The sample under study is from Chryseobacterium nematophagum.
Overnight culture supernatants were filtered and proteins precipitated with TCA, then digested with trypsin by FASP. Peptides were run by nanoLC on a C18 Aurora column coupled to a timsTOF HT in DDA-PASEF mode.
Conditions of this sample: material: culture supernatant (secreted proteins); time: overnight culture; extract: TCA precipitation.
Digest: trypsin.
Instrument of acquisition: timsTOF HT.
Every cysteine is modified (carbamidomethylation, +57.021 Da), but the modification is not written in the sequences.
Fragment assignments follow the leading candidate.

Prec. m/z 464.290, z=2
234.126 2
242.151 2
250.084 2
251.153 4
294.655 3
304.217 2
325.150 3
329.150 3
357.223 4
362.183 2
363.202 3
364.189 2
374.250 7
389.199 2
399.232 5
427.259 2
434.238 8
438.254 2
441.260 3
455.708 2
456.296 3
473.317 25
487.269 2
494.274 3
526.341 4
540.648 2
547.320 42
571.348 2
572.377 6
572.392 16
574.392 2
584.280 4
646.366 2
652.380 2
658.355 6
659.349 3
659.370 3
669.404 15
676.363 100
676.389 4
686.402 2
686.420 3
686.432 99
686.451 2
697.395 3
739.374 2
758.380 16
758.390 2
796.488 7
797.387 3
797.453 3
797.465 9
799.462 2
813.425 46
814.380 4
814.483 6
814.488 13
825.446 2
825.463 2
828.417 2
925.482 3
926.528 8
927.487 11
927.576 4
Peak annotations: y3 374.250, y4 473.317, y5 572.392, y6 686.432, y7 814.488, b2 242.151, y3-17 357.223, y4-17 456.296, y6-17 669.404, y7-17 797.465, y7-17^2 399.232, p 927.576
Proposed sequence: LQNVVAKR
Match probability: 99%
Other contenders: -
Mods: none
Formula: C40H74N14O11
Intensity explained: 36%
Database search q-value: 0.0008
Organism: Chryseobacterium nematophagum
Observed mass: 926.565 Da
Residues whose order the peaks leave open: A6-R8